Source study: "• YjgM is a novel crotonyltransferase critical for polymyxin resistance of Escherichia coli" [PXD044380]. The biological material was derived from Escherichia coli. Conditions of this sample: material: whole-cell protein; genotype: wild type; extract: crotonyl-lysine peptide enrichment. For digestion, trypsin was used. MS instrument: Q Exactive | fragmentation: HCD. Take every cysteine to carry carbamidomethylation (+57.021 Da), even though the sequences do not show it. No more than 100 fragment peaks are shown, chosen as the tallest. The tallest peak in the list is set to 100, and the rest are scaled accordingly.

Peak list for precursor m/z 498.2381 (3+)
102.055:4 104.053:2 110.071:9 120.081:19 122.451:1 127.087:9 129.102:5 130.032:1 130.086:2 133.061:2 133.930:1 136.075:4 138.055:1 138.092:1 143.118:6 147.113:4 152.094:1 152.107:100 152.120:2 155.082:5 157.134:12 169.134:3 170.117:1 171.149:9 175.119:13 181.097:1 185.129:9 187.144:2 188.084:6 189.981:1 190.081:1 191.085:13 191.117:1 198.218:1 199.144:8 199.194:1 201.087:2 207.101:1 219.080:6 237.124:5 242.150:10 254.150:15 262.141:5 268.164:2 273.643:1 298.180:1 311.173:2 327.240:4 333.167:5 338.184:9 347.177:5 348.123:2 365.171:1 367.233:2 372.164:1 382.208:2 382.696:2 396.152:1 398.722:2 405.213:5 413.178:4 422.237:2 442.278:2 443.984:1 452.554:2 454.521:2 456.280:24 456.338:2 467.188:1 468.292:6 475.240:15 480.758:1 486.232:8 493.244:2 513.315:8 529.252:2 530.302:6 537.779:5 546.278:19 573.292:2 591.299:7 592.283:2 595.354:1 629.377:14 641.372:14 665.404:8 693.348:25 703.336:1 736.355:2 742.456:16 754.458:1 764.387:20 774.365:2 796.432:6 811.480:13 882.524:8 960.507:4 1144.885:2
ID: M(ox)AEANK(cr)AFAHYR
ID confidence: 99%
Other contenders: none found
PTMs: oxidation on M1 and crotonylation on K6
Theoretical neutral mass: 1491.6929 Da
Precursor mass error: -0.3 ppm
Matched intensity: 31%
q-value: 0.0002
Protein: Small ribosomal subunit protein uS7 (rpsG, P66607)
Residues: 144-155
Taxon: Escherichia coli
Precursor neutral mass: 1491.692 Da
Fragment annotation:
- y1+, 175.12
- y2+, 338.18
- y3+, 475.24
- y4+, 546.28
- y4++, 273.64
- y5+, 693.35
- y5++, 347.18
- y6+, 764.39
- y6++, 382.70
- y7+, 960.51
- y7++, 480.76
- y8++, 537.78
- y9++, 573.29
- b2+, 219.08
- b3+, 348.12
- y4-NH3+, 529.25
- b2-CH4SO+, 155.08
- a2+, 191.09
- int. AHY, 372.16
- int. ANK(cr), 382.21
- imm E, 102.06
- imm M, 104.05
- imm H, 110.07
- imm F, 120.08
- imm Y, 136.08